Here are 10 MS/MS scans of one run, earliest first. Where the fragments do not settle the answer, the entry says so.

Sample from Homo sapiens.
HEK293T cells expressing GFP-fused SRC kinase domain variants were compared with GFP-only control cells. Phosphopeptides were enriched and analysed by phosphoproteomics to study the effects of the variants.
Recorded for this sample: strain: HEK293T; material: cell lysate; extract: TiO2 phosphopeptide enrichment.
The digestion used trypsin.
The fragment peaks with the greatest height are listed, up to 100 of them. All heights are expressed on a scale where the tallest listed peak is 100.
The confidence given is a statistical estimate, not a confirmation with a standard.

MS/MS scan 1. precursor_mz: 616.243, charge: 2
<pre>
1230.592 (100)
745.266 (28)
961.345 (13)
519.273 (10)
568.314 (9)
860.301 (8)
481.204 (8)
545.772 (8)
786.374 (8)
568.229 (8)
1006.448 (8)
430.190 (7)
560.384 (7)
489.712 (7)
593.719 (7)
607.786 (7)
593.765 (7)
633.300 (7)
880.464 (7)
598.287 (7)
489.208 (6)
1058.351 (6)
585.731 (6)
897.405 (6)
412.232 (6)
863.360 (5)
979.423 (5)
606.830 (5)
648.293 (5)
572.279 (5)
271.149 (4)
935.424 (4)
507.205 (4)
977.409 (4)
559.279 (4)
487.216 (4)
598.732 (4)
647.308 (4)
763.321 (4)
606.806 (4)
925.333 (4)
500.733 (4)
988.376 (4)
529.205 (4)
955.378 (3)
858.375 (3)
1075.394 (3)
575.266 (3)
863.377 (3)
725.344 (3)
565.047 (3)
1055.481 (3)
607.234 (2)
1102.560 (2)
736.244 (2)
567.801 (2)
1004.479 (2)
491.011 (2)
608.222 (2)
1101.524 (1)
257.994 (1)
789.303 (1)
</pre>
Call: GVNTDSGS[Phospho]VC[Carbamidomethyl]R [0.50] or GVNTDS[Phospho]GSVC[Carbamidomethyl]R [0.40]
These differ only in where the modification sits.
Matched peaks under the best match: {"745.27": "y6+", "860.30": "y7+", "961.35": "y8+", "1075.39": "y9+", "487.22": "b5+", "863.36": "y8-H3PO4+", "977.41": "y9-H3PO4+", "1058.35": "y9-NH3+", "489.21": "y9-H3PO4++", "607.23": "prec-H2O++", "489.71": "y9-H3PO4++ isotope"}

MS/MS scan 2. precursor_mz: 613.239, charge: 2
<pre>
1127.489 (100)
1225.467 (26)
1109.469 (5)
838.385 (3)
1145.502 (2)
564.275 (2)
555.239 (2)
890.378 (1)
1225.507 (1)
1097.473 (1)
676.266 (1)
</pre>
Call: GYS[Phospho]DRDGYGR [0.50] or GY[Phospho]SDRDGYGR [0.05]
These differ only in where the modification sits.
Matched peaks under the best match: {"838.39": "y7+", "676.27": "b6-H3PO4+", "1225.47": "prec+"}

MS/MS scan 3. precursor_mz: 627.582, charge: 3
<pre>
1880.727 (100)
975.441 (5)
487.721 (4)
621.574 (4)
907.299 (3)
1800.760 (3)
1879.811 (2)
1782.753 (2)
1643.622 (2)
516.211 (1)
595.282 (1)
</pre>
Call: GY[Phospho]DRGYDDRDYYSR [0.30] or GYDRGY[Phospho]DDRDYYSR [0.30]
These differ only in where the modification sits.
Matched peaks under the best match: {"487.72": "y7++", "907.30": "b7+", "621.57": "prec-H2O+++", "1880.73": "prec+"}

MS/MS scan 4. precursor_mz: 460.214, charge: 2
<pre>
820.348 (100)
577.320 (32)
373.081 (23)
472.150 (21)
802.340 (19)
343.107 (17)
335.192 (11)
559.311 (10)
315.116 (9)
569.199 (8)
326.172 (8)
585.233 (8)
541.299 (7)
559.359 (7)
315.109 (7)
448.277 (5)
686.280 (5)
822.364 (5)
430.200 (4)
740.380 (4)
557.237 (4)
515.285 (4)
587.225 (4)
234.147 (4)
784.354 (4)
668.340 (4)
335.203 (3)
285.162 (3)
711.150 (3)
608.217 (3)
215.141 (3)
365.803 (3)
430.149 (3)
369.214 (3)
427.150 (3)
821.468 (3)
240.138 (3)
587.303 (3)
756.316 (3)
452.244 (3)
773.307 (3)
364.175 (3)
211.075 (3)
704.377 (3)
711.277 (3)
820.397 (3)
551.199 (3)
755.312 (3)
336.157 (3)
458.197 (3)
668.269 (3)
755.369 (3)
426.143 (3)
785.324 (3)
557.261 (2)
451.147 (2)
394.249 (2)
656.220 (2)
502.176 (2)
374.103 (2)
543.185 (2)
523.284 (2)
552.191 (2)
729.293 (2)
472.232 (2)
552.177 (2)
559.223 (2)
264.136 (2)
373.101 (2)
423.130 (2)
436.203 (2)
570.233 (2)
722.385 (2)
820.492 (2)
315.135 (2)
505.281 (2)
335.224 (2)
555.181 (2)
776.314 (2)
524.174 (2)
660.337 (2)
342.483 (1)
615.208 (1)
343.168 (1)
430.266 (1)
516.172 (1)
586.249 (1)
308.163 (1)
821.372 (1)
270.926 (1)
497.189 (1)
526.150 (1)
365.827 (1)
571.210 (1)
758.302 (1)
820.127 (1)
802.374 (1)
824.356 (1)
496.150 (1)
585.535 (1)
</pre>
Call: VY[Phospho]ELTSK [0.99]
Matched peaks: {"234.15": "y2+", "335.19": "y3+", "448.28": "y4+", "577.32": "y5+", "820.35": "y6+", "343.11": "b2+", "472.15": "b3+", "585.23": "b4+", "686.28": "b5+", "773.31": "b6+", "430.27": "y4-H2O+", "559.31": "y5-H2O+", "802.34": "y6-H2O+", "668.27": "b5-H2O+", "755.31": "b6-H2O+", "315.11": "a2+", "557.24": "a4+", "215.14": "internal-LT", "373.08": "internal-Y[Phospho]E"}

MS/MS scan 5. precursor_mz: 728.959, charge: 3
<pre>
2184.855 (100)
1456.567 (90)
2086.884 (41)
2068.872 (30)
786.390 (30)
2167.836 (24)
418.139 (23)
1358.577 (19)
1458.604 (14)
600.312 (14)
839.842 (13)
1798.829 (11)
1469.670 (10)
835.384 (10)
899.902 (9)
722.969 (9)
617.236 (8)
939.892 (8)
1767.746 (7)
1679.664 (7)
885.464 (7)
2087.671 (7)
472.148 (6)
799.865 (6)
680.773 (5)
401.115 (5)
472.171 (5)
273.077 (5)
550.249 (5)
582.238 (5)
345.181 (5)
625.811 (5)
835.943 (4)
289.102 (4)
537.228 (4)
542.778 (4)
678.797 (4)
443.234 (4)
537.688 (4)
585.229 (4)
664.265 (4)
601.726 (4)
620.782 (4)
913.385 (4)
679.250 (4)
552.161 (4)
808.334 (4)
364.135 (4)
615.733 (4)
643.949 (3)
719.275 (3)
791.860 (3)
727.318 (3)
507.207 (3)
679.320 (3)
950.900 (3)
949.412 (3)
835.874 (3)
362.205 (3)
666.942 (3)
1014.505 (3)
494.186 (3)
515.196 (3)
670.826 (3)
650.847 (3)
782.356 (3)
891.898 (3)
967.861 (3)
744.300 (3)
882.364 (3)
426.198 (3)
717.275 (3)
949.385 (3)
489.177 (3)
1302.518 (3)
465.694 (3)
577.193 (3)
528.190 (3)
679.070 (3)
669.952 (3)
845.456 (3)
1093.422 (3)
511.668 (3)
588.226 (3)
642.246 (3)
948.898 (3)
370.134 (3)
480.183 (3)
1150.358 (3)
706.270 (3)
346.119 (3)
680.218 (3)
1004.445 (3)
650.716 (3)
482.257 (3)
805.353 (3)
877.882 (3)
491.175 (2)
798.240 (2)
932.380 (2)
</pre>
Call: C[Carbamidomethyl]QEAQNGSES[Phospho]EVWTHQSK [0.60] or C[Carbamidomethyl]QEAQNGS[Phospho]ESEVWTHQSK [0.40]
These differ only in where the modification sits.
Matched peaks under the best match: {"362.21": "y3+", "600.31": "y5+", "786.39": "y6+", "885.46": "y7+", "443.23": "y7++", "1014.51": "y8+", "1767.75": "y15+", "948.90": "y16++", "289.10": "b2+", "418.14": "b3+", "489.18": "b4+", "617.24": "b5+", "345.18": "y3-NH3+", "1679.66": "y14-NH3+", "799.87": "y14-H3PO4++", "839.84": "y14-H2O++", "835.38": "y15-H3PO4++", "1798.83": "y16-H3PO4+", "899.90": "y16-H3PO4++", "939.89": "y16-H2O++", "401.12": "b3-NH3+", "472.15": "b4-NH3+", "967.86": "b16-NH3++", "722.97": "prec-H2O+++"}

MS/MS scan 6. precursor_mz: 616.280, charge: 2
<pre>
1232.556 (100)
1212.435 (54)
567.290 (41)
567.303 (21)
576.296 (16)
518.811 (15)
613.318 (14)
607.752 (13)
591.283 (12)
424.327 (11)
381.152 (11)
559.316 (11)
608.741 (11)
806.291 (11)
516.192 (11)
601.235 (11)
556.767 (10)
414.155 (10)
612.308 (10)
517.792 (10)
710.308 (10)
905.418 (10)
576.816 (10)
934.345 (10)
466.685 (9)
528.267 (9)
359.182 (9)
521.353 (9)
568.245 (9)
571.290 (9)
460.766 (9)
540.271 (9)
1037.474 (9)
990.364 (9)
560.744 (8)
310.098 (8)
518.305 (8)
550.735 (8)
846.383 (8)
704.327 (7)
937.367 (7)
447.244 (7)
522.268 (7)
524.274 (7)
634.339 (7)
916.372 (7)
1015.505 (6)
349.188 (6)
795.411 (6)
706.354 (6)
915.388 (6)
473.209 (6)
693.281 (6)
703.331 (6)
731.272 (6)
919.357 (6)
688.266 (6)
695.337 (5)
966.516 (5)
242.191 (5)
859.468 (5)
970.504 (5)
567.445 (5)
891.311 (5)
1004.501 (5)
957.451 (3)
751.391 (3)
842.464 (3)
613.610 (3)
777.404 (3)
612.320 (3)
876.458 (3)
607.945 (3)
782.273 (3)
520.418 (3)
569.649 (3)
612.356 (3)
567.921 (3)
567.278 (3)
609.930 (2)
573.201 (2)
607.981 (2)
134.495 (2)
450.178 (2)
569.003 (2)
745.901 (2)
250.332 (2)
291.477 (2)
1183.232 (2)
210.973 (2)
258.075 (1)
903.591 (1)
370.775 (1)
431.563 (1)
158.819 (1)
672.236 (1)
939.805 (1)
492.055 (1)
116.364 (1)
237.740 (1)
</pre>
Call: LKLS[Phospho]PS[Phospho]PSSR [0.50] or LKLS[Phospho]PSPS[Phospho]SR [0.25] or LKLS[Phospho]PSPSS[Phospho]R [0.15]
These differ only in where the modification sits.
Matched peaks under the best match: {"349.19": "y3+", "990.36": "y8+", "242.19": "b2+", "522.27": "b4+", "612.31": "y6-H3PO4+", "550.74": "y9-H2O++", "521.35": "b5-H3PO4+", "567.29": "prec-H3PO4++"}

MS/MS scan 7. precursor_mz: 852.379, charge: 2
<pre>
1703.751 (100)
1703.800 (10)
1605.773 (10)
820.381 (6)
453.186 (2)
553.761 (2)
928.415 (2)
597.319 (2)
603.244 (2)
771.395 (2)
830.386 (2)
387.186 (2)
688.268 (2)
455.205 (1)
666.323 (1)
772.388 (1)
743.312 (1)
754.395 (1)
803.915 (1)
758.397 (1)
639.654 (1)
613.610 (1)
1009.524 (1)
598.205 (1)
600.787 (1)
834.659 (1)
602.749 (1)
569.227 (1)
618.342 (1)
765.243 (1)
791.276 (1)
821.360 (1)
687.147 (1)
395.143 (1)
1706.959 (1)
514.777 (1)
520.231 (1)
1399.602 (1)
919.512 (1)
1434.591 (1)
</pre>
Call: ISEGLPT[Phospho]PTKM[Oxidation]T[Phospho]PR [0.80] or ISEGLPTPT[Phospho]KM[Oxidation]T[Phospho]PR [0.10]
These differ only in where the modification sits.
Matched peaks under the best match: {"453.19": "y3+", "602.75": "y9++", "387.19": "b4+", "597.32": "b6+", "455.21": "y7-NH3++", "553.76": "y9-H3PO4++", "743.31": "y12-H2O++", "820.38": "prec-CH4SO++", "1703.75": "prec+"}

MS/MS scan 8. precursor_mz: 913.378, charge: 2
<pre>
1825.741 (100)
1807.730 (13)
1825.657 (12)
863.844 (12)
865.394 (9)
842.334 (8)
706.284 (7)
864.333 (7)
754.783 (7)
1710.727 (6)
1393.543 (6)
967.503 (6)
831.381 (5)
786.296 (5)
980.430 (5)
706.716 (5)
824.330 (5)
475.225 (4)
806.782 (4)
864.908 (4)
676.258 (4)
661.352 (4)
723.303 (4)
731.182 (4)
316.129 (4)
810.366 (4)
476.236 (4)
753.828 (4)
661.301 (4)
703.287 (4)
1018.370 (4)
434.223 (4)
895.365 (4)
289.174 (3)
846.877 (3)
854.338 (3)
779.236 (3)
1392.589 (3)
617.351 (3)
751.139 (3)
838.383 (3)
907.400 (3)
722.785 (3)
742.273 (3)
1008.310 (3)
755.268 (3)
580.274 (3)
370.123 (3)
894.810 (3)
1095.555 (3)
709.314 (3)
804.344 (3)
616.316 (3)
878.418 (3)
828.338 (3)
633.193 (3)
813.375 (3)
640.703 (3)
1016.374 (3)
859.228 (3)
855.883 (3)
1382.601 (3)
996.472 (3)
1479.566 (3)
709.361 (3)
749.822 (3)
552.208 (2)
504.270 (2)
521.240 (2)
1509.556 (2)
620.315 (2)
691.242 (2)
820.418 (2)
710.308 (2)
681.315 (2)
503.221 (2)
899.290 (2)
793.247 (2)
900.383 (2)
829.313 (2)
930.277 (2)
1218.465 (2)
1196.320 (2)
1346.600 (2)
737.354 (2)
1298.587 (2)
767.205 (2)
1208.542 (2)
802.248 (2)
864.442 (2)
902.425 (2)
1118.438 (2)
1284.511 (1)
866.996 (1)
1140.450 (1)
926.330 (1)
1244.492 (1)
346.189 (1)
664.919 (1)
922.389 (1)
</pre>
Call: AAGFSSSTTSTS[Phospho]WEGNR [0.40] or AAGFSSSTTST[Phospho]SWEGNR [0.30] or AAGFSSSTTS[Phospho]TSWEGNR [0.20]
These differ only in where the modification sits.
Matched peaks under the best match: {"346.19": "y3+", "475.23": "y4+", "661.30": "y5+", "1016.37": "y8+", "1218.47": "y10+", "1479.57": "y13+", "842.33": "y15++", "521.24": "b6+", "709.31": "b8+", "810.37": "b9+", "831.38": "y7-H3PO4+", "503.22": "b6-H2O+", "980.43": "b11-H2O+", "1382.60": "b14-H3PO4+", "681.32": "a8+", "1825.74": "prec+"}

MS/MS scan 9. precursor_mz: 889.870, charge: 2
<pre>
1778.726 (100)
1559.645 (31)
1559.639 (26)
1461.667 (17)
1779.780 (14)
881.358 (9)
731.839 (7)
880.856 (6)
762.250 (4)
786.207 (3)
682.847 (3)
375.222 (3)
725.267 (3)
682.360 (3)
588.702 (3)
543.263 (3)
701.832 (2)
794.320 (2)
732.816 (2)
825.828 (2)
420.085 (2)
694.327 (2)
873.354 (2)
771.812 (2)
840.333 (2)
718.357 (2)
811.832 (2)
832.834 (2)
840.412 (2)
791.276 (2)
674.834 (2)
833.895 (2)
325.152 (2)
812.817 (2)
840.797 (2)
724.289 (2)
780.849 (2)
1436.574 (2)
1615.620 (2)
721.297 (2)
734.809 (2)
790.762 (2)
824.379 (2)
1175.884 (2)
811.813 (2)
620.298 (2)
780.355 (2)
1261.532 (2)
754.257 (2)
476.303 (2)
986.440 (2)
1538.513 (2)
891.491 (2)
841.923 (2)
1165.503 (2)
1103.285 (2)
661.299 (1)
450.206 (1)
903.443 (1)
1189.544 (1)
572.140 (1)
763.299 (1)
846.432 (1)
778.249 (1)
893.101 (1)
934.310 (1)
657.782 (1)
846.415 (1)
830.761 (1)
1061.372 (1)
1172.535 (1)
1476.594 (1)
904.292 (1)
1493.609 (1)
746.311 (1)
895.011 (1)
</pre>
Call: VGMGSSY[Phospho]NGQDEVDIK [0.75] or VGMGSS[Phospho]YNGQDEVDIK [0.10] or VGMGS[Phospho]SYNGQDEVDIK [0.05]
These differ only in where the modification sits.
Matched peaks under the best match: {"375.22": "y3+", "718.36": "y6+", "846.42": "y7+", "903.44": "y8+", "746.31": "y13++", "811.83": "y14++", "840.33": "y15++", "762.25": "b7+", "1061.37": "b10+", "1615.62": "b15-NH3+", "880.86": "prec-H2O++", "881.36": "prec-NH3++", "1778.73": "prec+"}

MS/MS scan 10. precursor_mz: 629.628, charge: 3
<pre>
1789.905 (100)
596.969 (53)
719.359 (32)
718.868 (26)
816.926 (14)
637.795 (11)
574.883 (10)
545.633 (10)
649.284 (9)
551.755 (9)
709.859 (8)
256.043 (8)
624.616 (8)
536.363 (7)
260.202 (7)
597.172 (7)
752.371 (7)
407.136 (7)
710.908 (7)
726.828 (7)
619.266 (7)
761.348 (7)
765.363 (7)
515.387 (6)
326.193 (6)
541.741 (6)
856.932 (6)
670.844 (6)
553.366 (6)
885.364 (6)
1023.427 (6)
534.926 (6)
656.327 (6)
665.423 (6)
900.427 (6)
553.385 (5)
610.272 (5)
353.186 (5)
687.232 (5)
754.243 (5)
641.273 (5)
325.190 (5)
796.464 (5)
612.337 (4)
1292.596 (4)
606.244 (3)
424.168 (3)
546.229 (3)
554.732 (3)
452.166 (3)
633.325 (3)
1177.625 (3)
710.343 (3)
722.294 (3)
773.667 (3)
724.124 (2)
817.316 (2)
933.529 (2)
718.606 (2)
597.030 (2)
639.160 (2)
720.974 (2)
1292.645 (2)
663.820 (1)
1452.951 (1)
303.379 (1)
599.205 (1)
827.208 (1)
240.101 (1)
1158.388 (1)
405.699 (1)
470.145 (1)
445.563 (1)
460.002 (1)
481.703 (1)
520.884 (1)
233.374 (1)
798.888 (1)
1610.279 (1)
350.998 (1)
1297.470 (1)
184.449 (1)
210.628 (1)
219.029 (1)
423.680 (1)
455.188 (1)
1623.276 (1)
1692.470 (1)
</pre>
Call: SS[Phospho]PVPYQDHDQPPVLK [0.90] or S[Phospho]SPVPYQDHDQPPVLK [0.05]
These differ only in where the modification sits.
Matched peaks under the best match: {"260.20": "y2+", "553.37": "y5+", "796.46": "y7+", "933.53": "y8+", "718.87": "y12++", "816.93": "y14++", "900.43": "y15++", "709.86": "y12-H2O++", "710.34": "y12-NH3++", "353.19": "b4-H3PO4+", "554.73": "b10-H3PO4++", "765.36": "b14-H3PO4++", "596.97": "prec-H3PO4+++", "641.27": "internal-PYQDH"}